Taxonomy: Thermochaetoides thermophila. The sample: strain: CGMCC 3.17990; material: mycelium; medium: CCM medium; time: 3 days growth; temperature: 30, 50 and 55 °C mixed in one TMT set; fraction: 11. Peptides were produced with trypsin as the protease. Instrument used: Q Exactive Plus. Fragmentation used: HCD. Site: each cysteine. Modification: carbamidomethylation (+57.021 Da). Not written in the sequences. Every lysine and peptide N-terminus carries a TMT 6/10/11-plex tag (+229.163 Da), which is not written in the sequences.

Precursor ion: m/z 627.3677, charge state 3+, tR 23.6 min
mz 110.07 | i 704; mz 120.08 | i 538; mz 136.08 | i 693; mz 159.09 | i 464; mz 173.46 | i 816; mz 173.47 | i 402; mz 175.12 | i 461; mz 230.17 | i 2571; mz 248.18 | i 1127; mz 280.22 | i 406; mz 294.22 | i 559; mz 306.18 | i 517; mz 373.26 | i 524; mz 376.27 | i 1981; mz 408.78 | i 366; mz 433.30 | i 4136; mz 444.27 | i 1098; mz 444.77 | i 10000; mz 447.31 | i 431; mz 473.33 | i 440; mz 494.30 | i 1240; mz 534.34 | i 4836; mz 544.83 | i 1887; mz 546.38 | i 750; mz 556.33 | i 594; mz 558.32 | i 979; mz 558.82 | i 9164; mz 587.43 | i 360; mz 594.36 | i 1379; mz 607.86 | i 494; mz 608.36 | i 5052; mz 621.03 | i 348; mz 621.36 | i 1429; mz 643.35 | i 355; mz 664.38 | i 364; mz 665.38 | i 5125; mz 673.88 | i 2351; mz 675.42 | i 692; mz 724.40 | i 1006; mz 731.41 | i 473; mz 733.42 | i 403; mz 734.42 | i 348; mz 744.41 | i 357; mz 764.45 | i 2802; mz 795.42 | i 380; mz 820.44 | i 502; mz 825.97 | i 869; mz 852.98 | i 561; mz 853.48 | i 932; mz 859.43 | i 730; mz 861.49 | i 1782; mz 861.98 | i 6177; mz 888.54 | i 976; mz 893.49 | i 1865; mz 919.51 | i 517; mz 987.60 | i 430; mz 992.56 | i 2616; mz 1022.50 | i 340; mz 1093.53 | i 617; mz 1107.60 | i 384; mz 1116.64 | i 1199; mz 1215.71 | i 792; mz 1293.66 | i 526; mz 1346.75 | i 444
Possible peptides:
* KWDVEVMTGK, 0.99
Share of listed intensity explained: 66%
Protein: Trehalose-6-phosphate synthase-like protein (CTHT_0049680, G0SBC0)
Protein positions: 838-847
Organism: Chaetomium thermophilum
Neutral mass: 1879.081 Da
Stretches of unproven order: W2-D3
Peak annotations:
m/z 159.09: immonium W
m/z 230.17: tag ion
m/z 294.22: b1(2+)
m/z 376.27: y1
m/z 433.30: y2
m/z 444.77: b3(2+)
m/z 494.30: b4(2+)
m/z 534.34: y3
m/z 558.82: b5(2+)
m/z 587.43: b1
m/z 608.36: b6(2+)
m/z 621.36: precursor-H2O(3+)
m/z 665.38: y4
m/z 673.88: b7(2+)
m/z 724.40: b8(2+)
m/z 744.41: b9-NH3(2+)
m/z 764.45: y5
m/z 888.54: b3
m/z 893.49: y6
m/z 987.60: b4
m/z 992.56: y7
m/z 1116.64: b5
m/z 1215.71: b6
m/z 1293.66: y9
m/z 1346.75: b7